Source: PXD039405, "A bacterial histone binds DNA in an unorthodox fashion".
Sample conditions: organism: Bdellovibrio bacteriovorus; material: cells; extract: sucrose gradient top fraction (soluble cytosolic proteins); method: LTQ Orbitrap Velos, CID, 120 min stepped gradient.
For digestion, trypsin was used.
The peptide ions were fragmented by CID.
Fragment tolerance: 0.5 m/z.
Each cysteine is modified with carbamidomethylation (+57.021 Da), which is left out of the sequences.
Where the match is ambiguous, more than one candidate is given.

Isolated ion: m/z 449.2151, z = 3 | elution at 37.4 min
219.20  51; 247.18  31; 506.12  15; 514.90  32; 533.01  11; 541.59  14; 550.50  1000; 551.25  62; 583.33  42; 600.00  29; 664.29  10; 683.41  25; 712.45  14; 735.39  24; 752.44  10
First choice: FVAQMNAHGGGEK
How sure: probable
Modified residues: none; Elemental formula: C57H88N18O18S; Calculated mass: 1344.6245 Da; Mass error: -0.7 ppm; Bonds covered: 3 of 12; Taxon: Bdellovibrio bacteriovorus; Neutral mass: 1344.623 Da; Residues whose order the peaks leave open: Q4-K13
Explained peaks: {"247.18": "b2", "514.90": "y10++", "550.50": "y11++", "600.00": "y12++"}